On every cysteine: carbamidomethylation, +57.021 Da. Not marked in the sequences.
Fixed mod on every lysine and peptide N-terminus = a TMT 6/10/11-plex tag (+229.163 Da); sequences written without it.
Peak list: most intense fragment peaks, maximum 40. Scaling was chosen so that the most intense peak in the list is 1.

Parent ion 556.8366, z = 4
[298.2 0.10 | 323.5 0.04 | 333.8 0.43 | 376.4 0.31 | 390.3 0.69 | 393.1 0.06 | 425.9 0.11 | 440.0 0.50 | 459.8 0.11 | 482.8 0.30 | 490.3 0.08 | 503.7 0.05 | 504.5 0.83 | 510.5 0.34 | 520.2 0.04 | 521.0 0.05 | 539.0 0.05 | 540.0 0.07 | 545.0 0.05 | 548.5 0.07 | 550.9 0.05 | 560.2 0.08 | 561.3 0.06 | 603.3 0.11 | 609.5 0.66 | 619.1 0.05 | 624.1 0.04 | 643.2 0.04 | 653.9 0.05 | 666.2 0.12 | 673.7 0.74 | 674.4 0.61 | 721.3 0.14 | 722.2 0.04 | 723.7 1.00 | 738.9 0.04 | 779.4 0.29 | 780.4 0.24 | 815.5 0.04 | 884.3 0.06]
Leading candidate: LHDAIVEVVTCLLRK, high, 99%
PTMs: only the fixed ones
Chemical formula: C94[13C]8H176N24[15N]2O26S
Intensity explained: 76%
Bonds covered: 8 of 14
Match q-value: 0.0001
From protein: Dynamin-1-like protein (Dnm1l, Q8K1M6)
Measured neutral mass: 2223.317 Da
Fragment ions:
mz,ion
298.2,b3²⁺
333.8,b4²⁺
376.4,y1
390.3,b5²⁺
440.0,b6²⁺
459.8,y5²⁺
482.8,y10³⁺
504.5,b7²⁺
510.5,y6²⁺
603.3,b9²⁺
609.5,y8²⁺
653.9,b10²⁺
666.2,b4
673.7,y9²⁺
723.7,y10²⁺
779.4,b5
815.5,y12²⁺

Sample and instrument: The biological material was derived from Mus musculus. Protease for the digest: trypsin. Fragmentation technique: CID. MS2 resolution: low (0.5 m/z tolerance).